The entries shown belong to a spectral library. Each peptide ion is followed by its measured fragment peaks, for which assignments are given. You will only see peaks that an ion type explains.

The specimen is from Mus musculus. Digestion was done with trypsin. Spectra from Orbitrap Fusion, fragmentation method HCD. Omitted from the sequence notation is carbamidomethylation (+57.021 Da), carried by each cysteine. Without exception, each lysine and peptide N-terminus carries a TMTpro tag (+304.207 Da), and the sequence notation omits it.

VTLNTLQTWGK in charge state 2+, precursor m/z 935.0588
305.216 50 cleaved tag
376.290 22 a1
404.285 48 b1
451.322 100 y1
505.334 20 b2
508.343 23 y2
618.417 15 b3
694.424 26 y3
732.460 17 b4
795.474 31 y4
833.511 16 b5
923.534 22 y5
928.585 14 b6-H2O
946.598 18 b6
1036.620 18 y6
1074.651 16 b7
1175.696 15 b8
Estimated confidence: 0.99